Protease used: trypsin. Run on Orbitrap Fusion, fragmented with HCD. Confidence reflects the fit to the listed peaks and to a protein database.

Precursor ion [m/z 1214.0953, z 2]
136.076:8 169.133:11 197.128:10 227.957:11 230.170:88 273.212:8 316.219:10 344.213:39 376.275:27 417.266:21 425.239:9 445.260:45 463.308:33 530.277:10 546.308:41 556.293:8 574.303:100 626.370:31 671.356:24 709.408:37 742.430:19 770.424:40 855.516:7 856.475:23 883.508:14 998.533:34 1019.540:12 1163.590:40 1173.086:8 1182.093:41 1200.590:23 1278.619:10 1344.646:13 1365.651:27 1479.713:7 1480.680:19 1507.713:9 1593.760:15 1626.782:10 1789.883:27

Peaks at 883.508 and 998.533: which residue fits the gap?
The gap amounts to 115.025; the matching residue is aspartate (D) at residue mass 115.027.

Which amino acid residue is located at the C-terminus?
That is lysine (K).

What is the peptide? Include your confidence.
(tmt)-NTEPVLDSDGSYFM(ox)YSK(tmt), 99%

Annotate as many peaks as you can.
imm(Y) (136.076) | internal-PV-CO (169.133) | internal-PV (197.128) | tag ion (230.170) | a1 (316.219) | b1 (344.213) | y1 (376.275) | a2 (417.266) | internal-PVLD (425.239) | b2 (445.260) | y2 (463.308) | a3 (546.308) | b3-H2O (556.293) | b3 (574.303) | y3 (626.370) | b4 (671.356) | y4-CH4SO (709.408) | a5 (742.430) | b5 (770.424) | a6 (855.516) | y5-CH4SO (856.475) | b6 (883.508) | b7 (998.533) | y6-CH4SO (1019.540) | y8-CH4SO (1163.590) | p-CH4SO++ (1182.093) | b9 (1200.590) | y9-CH4SO (1278.619) | b11 (1344.646) | y10-CH4SO (1365.651) | a12 (1479.713) | y11-CH4SO (1480.680) | b12 (1507.713) | y12-CH4SO (1593.760) | y14-CH4SO (1789.883)

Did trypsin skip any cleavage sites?
None were missed.